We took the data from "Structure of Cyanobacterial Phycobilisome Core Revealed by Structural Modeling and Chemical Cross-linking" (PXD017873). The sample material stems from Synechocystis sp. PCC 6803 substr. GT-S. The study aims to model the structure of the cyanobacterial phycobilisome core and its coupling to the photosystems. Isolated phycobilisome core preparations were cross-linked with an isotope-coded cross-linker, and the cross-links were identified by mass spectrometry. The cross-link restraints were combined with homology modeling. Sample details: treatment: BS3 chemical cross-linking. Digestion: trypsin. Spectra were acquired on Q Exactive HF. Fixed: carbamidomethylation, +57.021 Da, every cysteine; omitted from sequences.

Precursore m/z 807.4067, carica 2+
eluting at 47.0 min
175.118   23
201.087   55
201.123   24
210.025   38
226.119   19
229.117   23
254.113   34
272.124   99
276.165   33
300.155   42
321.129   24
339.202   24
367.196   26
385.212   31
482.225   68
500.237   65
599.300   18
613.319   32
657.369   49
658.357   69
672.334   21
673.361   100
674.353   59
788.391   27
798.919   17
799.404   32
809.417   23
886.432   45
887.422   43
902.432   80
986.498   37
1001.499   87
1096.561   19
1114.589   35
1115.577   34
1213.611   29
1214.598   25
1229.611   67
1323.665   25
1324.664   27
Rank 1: EAALDIVNDP(+15.99)NGITR [0.70]; else other [0.30]
Measured neutral mass: 1612.799 Da
Peak assignments:
175.118 → y1 +R
276.165 → y2 +T
673.361 → y6
788.391 → y7 +D
902.432 → y8 +N
1001.499 → y9 +V
1114.589 → y10 +I
1229.611 → y11 +D
201.087 → b2 +EA
272.124 → b3 +A
385.212 → b4 +L
500.237 → b5 +D
613.319 → b6 +I
1096.561 → y10-H2O
254.113 → b3-H2O
367.196 → b4-H2O
482.225 → b5-H2O
201.123 → int LD-CO
229.117 → int LD
300.155 → int ALD